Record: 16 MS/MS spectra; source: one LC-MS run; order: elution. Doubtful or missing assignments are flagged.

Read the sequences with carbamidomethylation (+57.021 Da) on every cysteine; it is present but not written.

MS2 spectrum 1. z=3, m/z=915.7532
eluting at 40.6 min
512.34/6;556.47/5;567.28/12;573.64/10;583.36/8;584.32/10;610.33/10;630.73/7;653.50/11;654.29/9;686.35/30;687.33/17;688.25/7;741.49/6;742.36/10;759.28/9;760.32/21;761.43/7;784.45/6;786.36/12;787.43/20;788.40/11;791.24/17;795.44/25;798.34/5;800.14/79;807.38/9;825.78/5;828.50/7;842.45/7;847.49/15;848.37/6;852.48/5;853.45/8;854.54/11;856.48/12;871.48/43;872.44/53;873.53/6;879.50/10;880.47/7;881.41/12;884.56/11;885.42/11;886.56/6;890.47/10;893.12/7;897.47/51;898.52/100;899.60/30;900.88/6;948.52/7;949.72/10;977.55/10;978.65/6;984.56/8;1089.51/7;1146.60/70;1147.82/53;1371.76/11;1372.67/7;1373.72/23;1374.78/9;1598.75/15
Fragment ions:
760.32 y7
847.49 y8 +S
948.52 y9 +T
1146.60 y11 +PT
1371.76 y14 +PGA
686.35 y14 2+
807.38 y17 2+ +GAN
884.56 y19 2+ +PG
1089.51 y23 2+
567.28 b5
890.47 b8 +PPE
977.55 b9 +S
1373.72 b14
1598.75 b17 +PGA
800.14 b17 2+
949.72 b20 2+ +PTT
742.36 y7-H2O
872.44 b8-H2O
978.65 b9 iso1
1372.67 y14 iso1
1374.78 b14 iso1
Interpretation: TAHEQPPESPGGANPGAPTTSPDQGDTK via the M+1 peak, probability 90%
Cleavages seen: 9 of 27; Precursor neutral mass: 2744.238 Da (M+1 peak)

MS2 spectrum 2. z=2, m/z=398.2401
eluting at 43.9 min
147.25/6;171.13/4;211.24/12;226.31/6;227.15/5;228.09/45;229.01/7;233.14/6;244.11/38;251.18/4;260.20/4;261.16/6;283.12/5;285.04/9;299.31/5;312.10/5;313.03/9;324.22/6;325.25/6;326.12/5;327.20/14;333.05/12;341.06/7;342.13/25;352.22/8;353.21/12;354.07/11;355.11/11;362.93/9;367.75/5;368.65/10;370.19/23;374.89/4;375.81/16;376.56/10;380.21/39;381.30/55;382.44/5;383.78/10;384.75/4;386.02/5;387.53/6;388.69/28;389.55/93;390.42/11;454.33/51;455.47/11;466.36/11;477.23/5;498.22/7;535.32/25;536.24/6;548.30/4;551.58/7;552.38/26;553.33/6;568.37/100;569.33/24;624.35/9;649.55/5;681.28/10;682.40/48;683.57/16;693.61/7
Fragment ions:
147.25 y1 +K
244.11 y2 +P
454.33 y4 +PL
568.37 y5 +N
682.40 y6 +N
228.09 b2 +IN
342.13 b3 +N
552.38 b5 +PL
649.55 b6 +P
211.24 b2-NH3
324.22 b3-H2O
535.32 b5-NH3
389.55 parent-H2O 2+
455.47 y4 iso1
536.24 b5-NH3 iso1
553.33 b5 iso1
569.33 y5 iso1
683.57 y6 iso1
Interpretation: INNPLPK, probability 95%
Cleavages seen: 5 of 6; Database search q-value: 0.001; Precursor neutral mass: 794.466 Da

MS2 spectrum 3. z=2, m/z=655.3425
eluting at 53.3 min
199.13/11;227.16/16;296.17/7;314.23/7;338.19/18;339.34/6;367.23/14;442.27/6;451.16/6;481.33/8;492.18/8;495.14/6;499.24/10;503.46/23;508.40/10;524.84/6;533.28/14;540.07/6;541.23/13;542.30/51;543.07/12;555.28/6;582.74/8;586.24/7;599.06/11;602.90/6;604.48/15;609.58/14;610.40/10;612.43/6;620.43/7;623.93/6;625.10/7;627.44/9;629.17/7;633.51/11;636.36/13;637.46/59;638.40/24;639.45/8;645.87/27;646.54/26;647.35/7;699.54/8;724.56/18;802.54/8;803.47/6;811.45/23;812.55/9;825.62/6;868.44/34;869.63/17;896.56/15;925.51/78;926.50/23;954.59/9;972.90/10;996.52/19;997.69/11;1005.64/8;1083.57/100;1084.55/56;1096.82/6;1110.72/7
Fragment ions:
338.19 y2 +YR
508.40 y4 +GI
724.56 y6 +DT
811.45 y7 +S
868.44 y8 +G
925.51 y9 +G
996.52 y10 +A
1083.57 y11 +S
542.30 y11 2+
599.06 y12 2+ +I
227.16 b2 +LI
314.23 b3 +S
442.27 b5 +AG
586.24 b7 +GS
802.54 b9 +DT
296.17 b3-H2O
367.23 b4-H2O
481.33 b6-H2O
954.59 b11-H2O
199.13 a2
499.24 b6 or y10 2+
646.54 parent-H2O 2+
812.55 y7 iso1
869.63 y8 iso1
926.50 y9 iso1
997.69 y10 iso1
1084.55 y11 iso1
Interpretation: LISAGGSDTGIYR, probability 99%
Cleavages seen: 9 of 12; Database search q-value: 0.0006; Precursor neutral mass: 1308.670 Da

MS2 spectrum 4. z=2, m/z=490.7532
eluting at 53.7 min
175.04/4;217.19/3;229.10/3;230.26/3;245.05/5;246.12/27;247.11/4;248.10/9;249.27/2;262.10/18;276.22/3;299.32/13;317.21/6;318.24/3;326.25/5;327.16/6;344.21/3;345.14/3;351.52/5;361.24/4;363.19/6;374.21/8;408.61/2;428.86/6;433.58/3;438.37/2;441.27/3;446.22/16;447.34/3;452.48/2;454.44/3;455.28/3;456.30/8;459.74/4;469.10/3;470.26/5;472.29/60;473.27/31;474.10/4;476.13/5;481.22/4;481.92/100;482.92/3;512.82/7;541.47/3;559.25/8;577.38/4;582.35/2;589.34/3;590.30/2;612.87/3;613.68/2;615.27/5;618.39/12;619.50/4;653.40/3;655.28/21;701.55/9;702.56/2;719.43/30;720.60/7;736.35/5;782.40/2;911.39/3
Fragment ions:
175.04 y1 +R
246.12 y2 +A
374.21 y3 +Q
618.39 y5 +ML
719.43 y6 +T
262.10 b2 +FN
363.19 b3 +T
229.10 y2-NH3
470.26 y4-NH3
245.05 b2-NH3
476.13 b4-H2O
589.34 b5-H2O
481.92 parent-H2O 2+
619.50 y5 iso1
720.60 y6 iso1
Interpretation: FNTMLQAR, probability 99%
Cleavages seen: 5 of 7; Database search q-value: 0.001; Precursor neutral mass: 979.492 Da

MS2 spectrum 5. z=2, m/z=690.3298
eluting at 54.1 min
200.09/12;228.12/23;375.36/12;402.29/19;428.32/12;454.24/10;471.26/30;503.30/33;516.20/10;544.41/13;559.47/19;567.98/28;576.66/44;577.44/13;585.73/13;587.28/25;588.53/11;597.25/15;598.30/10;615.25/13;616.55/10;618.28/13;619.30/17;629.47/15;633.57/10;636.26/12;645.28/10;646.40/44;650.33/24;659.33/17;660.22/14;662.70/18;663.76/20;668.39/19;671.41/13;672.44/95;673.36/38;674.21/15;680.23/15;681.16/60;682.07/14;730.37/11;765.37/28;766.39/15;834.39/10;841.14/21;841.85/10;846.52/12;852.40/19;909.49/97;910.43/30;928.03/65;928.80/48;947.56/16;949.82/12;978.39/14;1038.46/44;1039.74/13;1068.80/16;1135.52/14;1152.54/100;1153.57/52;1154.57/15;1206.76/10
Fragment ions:
402.29 y4
503.30 y5 +T
650.33 y6 +F
765.37 y7 +D
852.40 y8 +S
909.49 y9 +G
1038.46 y10 +E
1152.54 y11 +N
576.66 y11 2+
633.57 y12 2+ +I
228.12 b2 +NI
471.26 b4 +NE
615.25 b6 +GS
730.37 b7 +D
978.39 b9 +FT
834.39 y8-H2O
1135.52 y11-NH3
454.24 b4-NH3
597.25 b6-H2O
200.09 a2
587.28 a6
681.16 parent-H2O 2+
766.39 y7 iso1
910.43 y9 iso1
1153.57 y11 iso1
Interpretation: NINEGSDFTGAVR, probability 99%
Cleavages seen: 9 of 12; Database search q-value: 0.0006; Precursor neutral mass: 1378.645 Da

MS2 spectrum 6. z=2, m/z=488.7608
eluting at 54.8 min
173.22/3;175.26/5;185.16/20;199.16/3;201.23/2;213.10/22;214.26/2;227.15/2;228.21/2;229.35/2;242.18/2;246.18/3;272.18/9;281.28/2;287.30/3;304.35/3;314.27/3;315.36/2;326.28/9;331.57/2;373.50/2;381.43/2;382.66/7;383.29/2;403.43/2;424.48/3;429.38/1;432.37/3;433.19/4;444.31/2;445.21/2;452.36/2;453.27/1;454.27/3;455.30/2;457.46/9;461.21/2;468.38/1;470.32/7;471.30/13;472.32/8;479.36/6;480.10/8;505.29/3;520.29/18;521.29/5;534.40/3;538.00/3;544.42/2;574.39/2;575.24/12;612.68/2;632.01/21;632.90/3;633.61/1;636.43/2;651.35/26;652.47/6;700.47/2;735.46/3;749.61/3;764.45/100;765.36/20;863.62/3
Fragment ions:
175.26 y1 +R
304.35 y2 +E
433.19 y3 +E
520.29 y4 +S
651.35 y5 +M
764.45 y6 +L
863.62 y7 +V
432.37 y7 2+
213.10 b2 +LV
326.28 b3 +L
457.46 b4 +M
544.42 b5 +S
287.30 y2-NH3
185.16 a2
521.29 y4 iso1
652.47 y5 iso1
765.36 y6 iso1
Interpretation: LVLMSEER, probability 99%
Cleavages seen: 7 of 7; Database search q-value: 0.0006; Precursor neutral mass: 975.507 Da

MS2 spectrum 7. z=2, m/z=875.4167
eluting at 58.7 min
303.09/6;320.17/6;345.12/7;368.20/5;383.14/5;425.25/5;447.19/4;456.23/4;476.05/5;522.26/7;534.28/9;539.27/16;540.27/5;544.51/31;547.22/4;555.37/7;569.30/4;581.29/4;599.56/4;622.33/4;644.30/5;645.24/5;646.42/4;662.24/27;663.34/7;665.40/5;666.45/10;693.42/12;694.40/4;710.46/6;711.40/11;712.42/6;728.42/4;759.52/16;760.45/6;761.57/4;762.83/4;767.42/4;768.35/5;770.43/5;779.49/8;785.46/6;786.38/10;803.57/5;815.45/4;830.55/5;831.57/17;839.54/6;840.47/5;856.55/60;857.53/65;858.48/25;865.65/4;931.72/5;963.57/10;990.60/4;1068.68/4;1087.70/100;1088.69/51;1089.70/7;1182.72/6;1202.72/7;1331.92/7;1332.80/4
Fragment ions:
456.23 y4
569.30 y5 +L
779.49 y7 +PL
990.60 y9 +PN
1087.70 y10 +P
544.51 y10 2+
1202.72 y11 +D
767.42 y14 2+ +EMA
831.57 y15 2+ +Q
345.12 b3 +SQE
547.22 b5 +MA
662.24 b6 +D
759.52 b7 +P
856.55 b8 +P
665.40 y6-NH3
644.30 b6-H2O
645.24 b6-NH3
839.54 b8-NH3
663.34 b6 iso1
760.45 b7 iso1
1088.69 y10 iso1
Interpretation: SQEMADPPNPLLSGHR via the M+1 peak, probability 90%
Cleavages seen: 10 of 15; Precursor neutral mass: 1748.819 Da (M+1 peak)

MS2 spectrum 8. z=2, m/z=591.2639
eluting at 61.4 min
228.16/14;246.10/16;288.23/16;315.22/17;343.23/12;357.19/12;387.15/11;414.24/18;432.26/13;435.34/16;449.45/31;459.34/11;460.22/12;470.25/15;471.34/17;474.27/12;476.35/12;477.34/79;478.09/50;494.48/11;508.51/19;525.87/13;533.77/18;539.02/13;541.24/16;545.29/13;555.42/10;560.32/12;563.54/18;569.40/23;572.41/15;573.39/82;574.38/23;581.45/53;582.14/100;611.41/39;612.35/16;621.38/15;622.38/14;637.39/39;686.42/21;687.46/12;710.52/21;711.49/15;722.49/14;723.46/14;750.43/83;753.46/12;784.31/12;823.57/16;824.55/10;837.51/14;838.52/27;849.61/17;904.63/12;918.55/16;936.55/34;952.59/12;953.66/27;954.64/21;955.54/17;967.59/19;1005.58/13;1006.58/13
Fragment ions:
508.51 y4
637.39 y5 +E
750.43 y6 +I
849.61 y7 +V
936.55 y8 +S
525.87 y9 2+ +N
246.10 b2 +MN
432.26 b4 +SV
545.29 b5 +I
918.55 y8-H2O
228.16 b2-H2O
315.22 b3-H2O
414.24 b4-H2O
582.14 parent-H2O 2+
Interpretation: MNSVIEDMSR, probability 99%
Cleavages seen: 6 of 9; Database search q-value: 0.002; Precursor neutral mass: 1180.513 Da

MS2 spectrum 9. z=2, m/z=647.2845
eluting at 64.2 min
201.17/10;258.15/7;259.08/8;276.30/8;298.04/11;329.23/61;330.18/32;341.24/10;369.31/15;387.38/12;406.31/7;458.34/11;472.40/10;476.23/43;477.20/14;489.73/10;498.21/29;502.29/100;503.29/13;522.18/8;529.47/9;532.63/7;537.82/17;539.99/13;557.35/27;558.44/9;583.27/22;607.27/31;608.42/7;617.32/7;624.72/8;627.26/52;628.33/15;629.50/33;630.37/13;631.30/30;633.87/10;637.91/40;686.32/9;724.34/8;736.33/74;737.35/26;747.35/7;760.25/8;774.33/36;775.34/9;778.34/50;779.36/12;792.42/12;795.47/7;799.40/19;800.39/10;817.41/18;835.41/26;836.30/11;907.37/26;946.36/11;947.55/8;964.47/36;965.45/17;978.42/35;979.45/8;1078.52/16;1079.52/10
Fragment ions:
276.30 y2 +EK
502.29 y4 +PE
778.34 y6 +EF
907.37 y7 +E
978.42 y8 +A
489.73 y8 2+
792.42 b6
258.15 y2-H2O
259.08 y2-NH3
631.30 y5-H2O
760.25 y6-H2O
298.04 b2-H2O
498.21 b4-H2O
627.26 b5-H2O
774.33 b6-H2O
617.32 a5
637.91 parent-H2O 2+
503.29 y4 iso1
628.33 b5-H2O iso1
775.34 b6-H2O iso1
779.36 y6 iso1
979.45 y8 iso1
Interpretation: EWAEEFPEEK, probability 99%
Cleavages seen: 5 of 9; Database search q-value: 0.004; Precursor neutral mass: 1292.554 Da

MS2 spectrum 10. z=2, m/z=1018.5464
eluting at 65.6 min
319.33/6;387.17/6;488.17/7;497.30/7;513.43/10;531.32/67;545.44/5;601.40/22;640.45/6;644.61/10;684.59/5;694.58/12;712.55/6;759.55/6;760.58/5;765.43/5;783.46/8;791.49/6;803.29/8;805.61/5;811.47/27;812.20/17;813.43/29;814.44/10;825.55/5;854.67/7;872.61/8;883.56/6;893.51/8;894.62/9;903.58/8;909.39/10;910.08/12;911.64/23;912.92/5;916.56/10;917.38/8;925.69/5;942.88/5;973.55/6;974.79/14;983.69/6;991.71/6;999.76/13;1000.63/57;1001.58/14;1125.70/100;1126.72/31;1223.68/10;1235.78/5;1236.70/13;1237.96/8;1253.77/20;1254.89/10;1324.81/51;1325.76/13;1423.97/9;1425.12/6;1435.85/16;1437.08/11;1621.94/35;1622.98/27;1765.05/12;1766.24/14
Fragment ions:
601.40 y5
813.43 y7 +PD
1125.70 y10 +PSK
1253.77 y11 +Q
1324.81 y12 +A
1423.97 y13 +V
1621.94 y15 +PT
811.47 y15 2+
916.56 y17 2+ +PL
712.55 b7
783.46 b8 +A
911.64 b9 +Q
1223.68 b12 +PSK
1435.85 b14 +PD
1765.05 b17 +ISE
1235.78 y11-H2O
1236.70 y11-NH3
694.58 b7-H2O
765.43 b8-H2O
893.51 b9-H2O
894.62 b9-NH3
991.71 b10-NH3
684.59 a7
883.56 a9
814.44 y7 iso1
1126.72 y10 iso1
1254.89 y11 iso1
1325.76 y12 iso1
1425.12 y13 iso1
1622.98 y15 iso1
1766.24 b17 iso1
Interpretation: FGPLPTVAQPSKPDISEPR, probability 99%
Cleavages seen: 9 of 18; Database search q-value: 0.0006; Precursor neutral mass: 2035.078 Da

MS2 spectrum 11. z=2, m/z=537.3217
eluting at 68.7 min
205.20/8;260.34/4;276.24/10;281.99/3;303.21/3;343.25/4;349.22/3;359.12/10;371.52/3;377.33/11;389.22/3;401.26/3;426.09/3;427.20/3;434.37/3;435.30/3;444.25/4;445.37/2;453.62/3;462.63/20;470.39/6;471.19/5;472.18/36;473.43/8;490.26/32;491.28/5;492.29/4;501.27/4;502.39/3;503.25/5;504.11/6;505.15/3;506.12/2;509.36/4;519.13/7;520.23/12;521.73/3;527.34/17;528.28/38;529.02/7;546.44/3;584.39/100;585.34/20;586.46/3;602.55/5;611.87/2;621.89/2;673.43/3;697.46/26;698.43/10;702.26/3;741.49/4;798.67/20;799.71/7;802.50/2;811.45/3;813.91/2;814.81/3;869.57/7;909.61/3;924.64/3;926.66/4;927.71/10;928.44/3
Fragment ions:
260.34 y2 +LK
470.39 y4 +PI
527.34 y5 +G
584.39 y6 +G
697.46 y7 +L
798.67 y8 +T
869.57 y9 +A
926.66 y10 +G
205.20 b2 +FG
276.24 b3 +A
377.33 b4 +T
490.26 b5 +L
927.71 b10
359.12 b4-H2O
472.18 b5-H2O
528.28 parent-H2O 2+
491.28 b5 iso1
585.34 y6 iso1
698.43 y7 iso1
799.71 y8 iso1
Interpretation: FGATLGGPILK, probability 99%
Cleavages seen: 9 of 10; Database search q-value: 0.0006; Precursor neutral mass: 1072.629 Da

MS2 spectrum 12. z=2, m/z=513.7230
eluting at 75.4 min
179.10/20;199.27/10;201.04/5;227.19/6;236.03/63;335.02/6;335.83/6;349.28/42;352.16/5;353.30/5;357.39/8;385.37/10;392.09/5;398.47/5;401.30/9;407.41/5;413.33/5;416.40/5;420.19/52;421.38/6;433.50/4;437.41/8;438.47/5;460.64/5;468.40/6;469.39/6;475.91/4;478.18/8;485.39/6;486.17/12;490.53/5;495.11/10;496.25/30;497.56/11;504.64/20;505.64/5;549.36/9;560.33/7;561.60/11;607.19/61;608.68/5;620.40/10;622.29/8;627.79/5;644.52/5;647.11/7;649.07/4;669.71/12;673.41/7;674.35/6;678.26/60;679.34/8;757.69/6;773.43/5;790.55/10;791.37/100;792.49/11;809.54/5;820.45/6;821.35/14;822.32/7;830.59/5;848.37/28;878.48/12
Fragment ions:
179.10 y1 +C
236.03 y2 +G
349.28 y3 +L
420.19 y4 +A
549.36 y5 +E
620.40 y6 +A
478.18 b4
607.19 b5 +E
678.26 b6 +A
791.37 b7 +L
848.37 b8 +G
773.43 b7-H2O
820.45 a8
504.64 parent-H2O 2+
421.38 y4 iso1
679.34 b6 iso1
792.49 b7 iso1
Interpretation: CFVAEALGC, probability 99%
Cleavages seen: 6 of 8; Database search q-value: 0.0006; Precursor neutral mass: 1025.431 Da

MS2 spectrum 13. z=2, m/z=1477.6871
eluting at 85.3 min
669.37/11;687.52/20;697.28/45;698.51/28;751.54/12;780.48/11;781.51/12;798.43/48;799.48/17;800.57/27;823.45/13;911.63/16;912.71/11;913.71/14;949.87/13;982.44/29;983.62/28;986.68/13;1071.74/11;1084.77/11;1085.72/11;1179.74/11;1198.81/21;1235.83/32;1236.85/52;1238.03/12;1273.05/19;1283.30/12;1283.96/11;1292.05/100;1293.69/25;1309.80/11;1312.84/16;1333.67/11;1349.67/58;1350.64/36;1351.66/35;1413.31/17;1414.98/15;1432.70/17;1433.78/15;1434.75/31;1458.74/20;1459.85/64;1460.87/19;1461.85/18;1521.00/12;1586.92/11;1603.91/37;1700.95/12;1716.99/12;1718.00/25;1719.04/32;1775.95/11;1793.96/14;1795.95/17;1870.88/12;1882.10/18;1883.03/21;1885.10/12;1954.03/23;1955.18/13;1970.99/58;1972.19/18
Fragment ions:
798.43 y7
911.63 y8 +L
982.44 y9 +A
1235.83 y12 +GPV
1521.00 y15 +GIN[+0.9840]
1882.10 y18 +SNC
1292.05 y25 2+
1071.74 b11
1432.70 b14 +SNC
1718.00 b17 +GIN[+0.9840]
1970.99 b20 +GPV
780.48 y7-H2O
1333.67 y13-NH3
1700.95 b17-NH3
1954.03 b20-NH3
669.37 a7
697.28 y6 or b7
799.48 y7 iso1
912.71 y8 iso1
1433.78 b14 iso1
1719.04 b17 iso1
1883.03 y18 iso1
1955.18 b20-NH3 iso1
Interpretation: AAIDPDNVFGASNCGIN[+0.9840]GPVALTPDEEAH via the M+2 peak, probability 70%; or AAIDPDN[+0.9840]VFGASNCGINGPVALTPDEEAH via the M+2 peak, probability 5%
Precursor neutral mass: 2953.360 Da (M+2 peak)

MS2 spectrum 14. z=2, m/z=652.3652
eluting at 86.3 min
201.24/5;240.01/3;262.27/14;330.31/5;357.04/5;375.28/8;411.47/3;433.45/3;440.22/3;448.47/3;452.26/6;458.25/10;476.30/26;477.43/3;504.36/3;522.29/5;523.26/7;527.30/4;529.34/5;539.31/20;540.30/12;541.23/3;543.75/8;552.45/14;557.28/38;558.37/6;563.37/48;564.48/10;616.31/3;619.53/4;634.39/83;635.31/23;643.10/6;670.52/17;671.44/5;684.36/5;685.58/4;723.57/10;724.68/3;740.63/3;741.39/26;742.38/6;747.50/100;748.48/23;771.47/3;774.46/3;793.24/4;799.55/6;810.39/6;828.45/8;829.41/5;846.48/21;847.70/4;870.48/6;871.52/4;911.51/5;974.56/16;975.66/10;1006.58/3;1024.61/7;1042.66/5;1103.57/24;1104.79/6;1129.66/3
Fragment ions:
262.27 y2 +SR
375.28 y3 +L
476.30 y4 +T
563.37 y5 +S
634.39 y6 +A
747.50 y7 +I
846.48 y8 +V
974.56 y9 +Q
1103.57 y10 +E
552.45 y10 2+
201.24 b2 +TV
330.31 b3 +E
458.25 b4 +Q
557.28 b5 +V
670.52 b6 +I
741.39 b7 +A
828.45 b8 +S
1042.66 b10 +TL
1129.66 b11 +S
616.31 y6-H2O
440.22 b4-H2O
539.31 b5-H2O
723.57 b7-H2O
810.39 b8-H2O
911.51 b9-H2O
1024.61 b10-H2O
529.34 a5
477.43 y4 iso1
558.37 b5 iso1
564.48 y5 iso1
635.31 y6 iso1
671.44 b6 iso1
724.68 b7-H2O iso1
742.38 b7 iso1
748.48 y7 iso1
975.66 y9 iso1
Interpretation: TVEQVIASTLSR, probability 99%
Cleavages seen: 10 of 11; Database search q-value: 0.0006; Precursor neutral mass: 1302.716 Da

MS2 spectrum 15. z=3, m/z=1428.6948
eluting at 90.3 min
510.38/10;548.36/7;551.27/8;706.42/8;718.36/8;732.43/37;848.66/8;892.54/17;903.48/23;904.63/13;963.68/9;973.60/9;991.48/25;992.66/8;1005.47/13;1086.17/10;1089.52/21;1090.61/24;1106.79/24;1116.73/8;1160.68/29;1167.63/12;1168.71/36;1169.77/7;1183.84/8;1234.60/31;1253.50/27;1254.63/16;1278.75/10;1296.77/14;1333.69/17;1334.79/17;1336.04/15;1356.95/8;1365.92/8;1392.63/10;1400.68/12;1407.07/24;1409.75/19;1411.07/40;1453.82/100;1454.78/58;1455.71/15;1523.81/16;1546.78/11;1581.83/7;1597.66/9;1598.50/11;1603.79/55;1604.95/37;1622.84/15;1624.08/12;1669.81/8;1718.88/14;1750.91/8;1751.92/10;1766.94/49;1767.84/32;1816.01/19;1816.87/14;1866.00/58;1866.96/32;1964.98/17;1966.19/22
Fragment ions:
903.48 y8
1089.52 y10 +SV
1160.68 y11 +A
1453.82 y14 +PPV
1581.83 y15 +Q
1816.01 y17 +FS
1090.61 b10
1234.60 b23 2+
1766.94 b34-H2O 2+
1597.66 y30 2+ or b30 2+
904.63 y8 iso1
1454.78 y14 iso1
1816.87 y17 iso1
Interpretation: ALAETLFNDN[+0.9840]PTQMDHTNVPSAVFSQPPVASVGLTEQEAR via the M+1 peak, probability 20%; or ALAETLFN[+0.9840]DNPTQMDHTNVPSAVFSQPPVASVGLTEQEAR via the M+1 peak, probability 15%; or ALAETLFNDNPTQMDHTN[+0.9840]VPSAVFSQPPVASVGLTEQEAR via the M+1 peak, probability 15%; or ALAETLFNDNPTQMDHTNVPSAVFSQPPVASVGLTEQEAR via the M+2 peak, probability 5%
Precursor neutral mass: 4283.063 Da (M+1 peak)

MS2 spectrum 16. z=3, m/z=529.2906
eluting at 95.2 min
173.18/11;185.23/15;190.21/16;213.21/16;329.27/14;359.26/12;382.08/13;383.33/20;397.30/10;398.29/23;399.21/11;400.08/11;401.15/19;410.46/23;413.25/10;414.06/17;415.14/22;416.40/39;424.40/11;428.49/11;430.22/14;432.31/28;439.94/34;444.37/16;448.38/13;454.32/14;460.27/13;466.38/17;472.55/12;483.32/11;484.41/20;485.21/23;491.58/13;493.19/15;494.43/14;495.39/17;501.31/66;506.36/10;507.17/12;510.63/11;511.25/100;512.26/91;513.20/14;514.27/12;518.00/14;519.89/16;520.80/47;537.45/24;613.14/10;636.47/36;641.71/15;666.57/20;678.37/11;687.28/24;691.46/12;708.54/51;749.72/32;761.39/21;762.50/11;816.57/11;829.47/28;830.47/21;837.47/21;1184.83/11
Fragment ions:
190.21 y2 +NG
708.54 y7
837.47 y8 +E
213.21 b2 +VL
636.47 b7
749.72 b8 +L
439.94 b9 2+ +E
173.18 y2-NH3
691.46 y7-NH3
185.23 a2
Interpretation: VLPAAALLEGQYGING, probability 25%
Precursor neutral mass: 1584.850 Da

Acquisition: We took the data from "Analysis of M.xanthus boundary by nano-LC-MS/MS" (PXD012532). This sample is of Myxococcus xanthus DK 1622 origin. Experimental condition: strain: DK1622; material: colony cells from interaction zone; medium: CTT agar (1.5%); pairing: wild type with wild type (non-boundary); genotype: wild type. Proteolysis was carried out with trypsin. Instrument: LTQ Orbitrap Velos (fragmentation by CID). The fragment scans are low resolution (about ±0.5 m/z).